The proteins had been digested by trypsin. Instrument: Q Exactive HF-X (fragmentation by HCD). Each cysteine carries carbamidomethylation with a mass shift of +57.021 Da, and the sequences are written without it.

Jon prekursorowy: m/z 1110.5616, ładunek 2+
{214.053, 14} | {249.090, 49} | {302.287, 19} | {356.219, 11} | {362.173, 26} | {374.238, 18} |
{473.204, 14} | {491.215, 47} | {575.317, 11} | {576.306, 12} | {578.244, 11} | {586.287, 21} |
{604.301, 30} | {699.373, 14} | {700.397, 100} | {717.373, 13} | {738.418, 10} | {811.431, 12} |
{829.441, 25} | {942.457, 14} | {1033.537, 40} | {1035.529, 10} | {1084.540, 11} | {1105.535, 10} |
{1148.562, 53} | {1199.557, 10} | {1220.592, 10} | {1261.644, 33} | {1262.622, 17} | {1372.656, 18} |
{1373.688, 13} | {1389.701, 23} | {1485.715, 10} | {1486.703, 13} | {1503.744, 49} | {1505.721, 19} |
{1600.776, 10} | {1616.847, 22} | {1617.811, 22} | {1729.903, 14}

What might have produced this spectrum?
TM[Oxidation]LELLNQLDGFEPTQNIK
Confidence: near certain

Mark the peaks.
y3	374.24
y6	700.40
y7	829.44
y9	1033.54
y10	1148.56
y11	1261.64
y12	1389.70
y13	1503.74
y14	1616.85
y15	1729.90
b2	249.09
b3	362.17
b4	491.22
b5	604.30
b6	717.37
b14	1617.81
y7-H2O	811.43
y12-NH3	1372.66
y13-H2O	1485.72
y13-NH3	1486.70
b4-H2O	473.20
b5-H2O	586.29
b6-H2O	699.37
b8-NH3	942.46
b12-H2O	1373.69
b14-NH3	1600.78
a5	576.31
internal LEL	356.22

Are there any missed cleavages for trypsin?
No, none.

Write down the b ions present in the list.
b2, b3, b4, b5, b6 and b14.